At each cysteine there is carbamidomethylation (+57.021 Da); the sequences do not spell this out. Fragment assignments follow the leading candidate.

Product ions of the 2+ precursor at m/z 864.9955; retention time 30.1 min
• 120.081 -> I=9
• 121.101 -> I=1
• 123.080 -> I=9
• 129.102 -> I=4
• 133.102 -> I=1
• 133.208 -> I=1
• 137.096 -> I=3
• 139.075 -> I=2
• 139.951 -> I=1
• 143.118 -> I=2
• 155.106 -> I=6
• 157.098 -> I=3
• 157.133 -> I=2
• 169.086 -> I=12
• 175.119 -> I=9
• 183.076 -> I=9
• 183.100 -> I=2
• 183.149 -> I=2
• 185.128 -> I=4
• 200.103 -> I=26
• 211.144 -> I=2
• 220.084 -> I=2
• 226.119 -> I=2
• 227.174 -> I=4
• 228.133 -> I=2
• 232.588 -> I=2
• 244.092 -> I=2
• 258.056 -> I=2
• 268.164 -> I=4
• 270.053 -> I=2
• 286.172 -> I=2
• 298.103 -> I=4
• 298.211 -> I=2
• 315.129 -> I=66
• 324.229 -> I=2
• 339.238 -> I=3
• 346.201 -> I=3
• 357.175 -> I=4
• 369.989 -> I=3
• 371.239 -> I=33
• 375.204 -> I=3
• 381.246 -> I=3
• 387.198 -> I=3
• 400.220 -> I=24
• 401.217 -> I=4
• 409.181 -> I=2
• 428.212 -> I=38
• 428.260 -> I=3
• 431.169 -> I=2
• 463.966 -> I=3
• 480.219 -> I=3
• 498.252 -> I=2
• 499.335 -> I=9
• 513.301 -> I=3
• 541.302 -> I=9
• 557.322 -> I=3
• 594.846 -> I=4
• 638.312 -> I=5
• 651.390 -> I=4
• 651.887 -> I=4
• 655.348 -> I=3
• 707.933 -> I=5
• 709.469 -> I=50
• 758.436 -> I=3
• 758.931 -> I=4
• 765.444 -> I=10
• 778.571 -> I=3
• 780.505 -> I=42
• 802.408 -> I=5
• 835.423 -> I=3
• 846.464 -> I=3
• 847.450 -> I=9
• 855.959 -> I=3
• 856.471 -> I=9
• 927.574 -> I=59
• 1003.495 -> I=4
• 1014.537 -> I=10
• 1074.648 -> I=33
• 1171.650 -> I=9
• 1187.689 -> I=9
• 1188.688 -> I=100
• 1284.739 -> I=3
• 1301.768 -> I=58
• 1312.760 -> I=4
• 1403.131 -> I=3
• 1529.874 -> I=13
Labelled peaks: [(120.081, "immonium F"), (175.119, "y1"), (183.076, "b2-17"), (183.149, "int. PL-28"), (200.103, "b2"), (211.144, "int. PL"), (227.174, "int. II"), (228.133, "int. IN"), (244.092, "int. QD"), (298.103, "b3-17"), (315.129, "b3"), (339.238, "int. PLK"), (357.175, "int. QDI"), (371.239, "y3"), (375.204, "int. INF"), (400.220, "a4"), (428.212, "b4"), (499.335, "y4"), (513.301, "a5"), (541.302, "b5"), (594.846, "y10^2+"), (638.312, "b6-17"), (651.390, "y11^2+"), (651.887, "y11^2+ M+1"), (655.348, "b6"), (707.933, "y12^2+"), (709.469, "y6"), (765.444, "y13^2+"), (780.505, "y7"), (802.408, "b7"), (856.471, "parent-17^2+"), (927.574, "y8"), (1003.495, "b9-17"), (1074.648, "y9"), (1171.650, "y10-17"), (1188.688, "y10"), (1284.739, "y11-17"), (1301.768, "y11"), (1529.874, "y13")]
Peptide candidates:
#1 AQDIINFFAPLKPVR, probability 99%
Elemental formula: C82H129N21O20
Calculated monoisotopic mass: 1727.9723 Da
Cleavages seen: 11 of 14
Protein match: G-rich sequence factor 1 (GRSF1, Q12849)
Taxon: Homo sapiens
Observed mass: 1727.976 Da

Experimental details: Organism: Homo sapiens. The sample: run type: fraction series; strain: HEK293; material: cells; fraction: 21. Fragmented by HCD.